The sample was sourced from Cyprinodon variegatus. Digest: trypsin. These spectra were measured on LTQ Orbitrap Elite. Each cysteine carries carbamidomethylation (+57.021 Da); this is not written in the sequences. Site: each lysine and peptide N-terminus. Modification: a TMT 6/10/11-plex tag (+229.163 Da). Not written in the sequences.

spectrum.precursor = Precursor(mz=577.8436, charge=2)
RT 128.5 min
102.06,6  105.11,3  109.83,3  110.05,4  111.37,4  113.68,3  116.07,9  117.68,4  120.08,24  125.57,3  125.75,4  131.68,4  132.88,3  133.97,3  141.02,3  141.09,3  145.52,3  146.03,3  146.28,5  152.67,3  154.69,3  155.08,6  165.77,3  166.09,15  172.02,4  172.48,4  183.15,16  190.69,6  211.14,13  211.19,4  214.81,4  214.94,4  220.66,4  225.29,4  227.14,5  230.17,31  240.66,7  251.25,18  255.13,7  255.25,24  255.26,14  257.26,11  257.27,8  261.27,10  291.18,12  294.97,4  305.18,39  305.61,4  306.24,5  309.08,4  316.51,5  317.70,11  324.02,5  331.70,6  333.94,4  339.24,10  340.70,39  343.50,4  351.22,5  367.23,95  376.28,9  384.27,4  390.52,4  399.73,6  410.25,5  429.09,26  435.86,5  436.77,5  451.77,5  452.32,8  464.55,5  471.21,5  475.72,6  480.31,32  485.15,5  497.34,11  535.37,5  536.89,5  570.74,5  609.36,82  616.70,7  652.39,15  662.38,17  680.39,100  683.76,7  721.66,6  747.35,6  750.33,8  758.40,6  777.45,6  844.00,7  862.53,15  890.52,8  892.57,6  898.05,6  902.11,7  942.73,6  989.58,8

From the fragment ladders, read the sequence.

The 2+ precursor ion, m/z 577.8436, has neutral mass 1153.673 Da.

From the N-terminus, the b series, with one proton (1.007) as its origin:
b1 367.23: +366.22 = H with the terminal +229.16
b2 480.31: +113.08 = L/I
b3 609.36: +129.05 = E
b4 680.39: +71.03 = A
b5 777.45: +97.06 = P
b6 890.52: +113.07 = L/I
What is left from the last b ion to MH+ less water: 246.15 = a gap that could be F + V

Sequence with mass gaps: HLEAPL[246.15 Da]. L is written for L/I.

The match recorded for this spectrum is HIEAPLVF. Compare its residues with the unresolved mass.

VF accounts for the 246.15 gap (calc. 246.137).
Calculated mass 1153.670 Da; observed 1153.673 Da.

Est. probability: 0.99
Matched peaks: 102.06 is immonium E; 120.08 is immonium F; 166.09 is y1; 183.15 is internal PL-CO; 211.14 is internal PL; 230.17 is whole tag; 331.70 is b4-H2O++; 339.24 is a1; 340.70 is b4++; 367.23 is b1; 436.77 is b6-H2O++; 452.32 is a2; 480.31 is b2; 609.36 is b3; 652.39 is a4; 662.38 is b4-H2O; 680.39 is b4; 777.45 is b5; 862.53 is a6; 890.52 is b6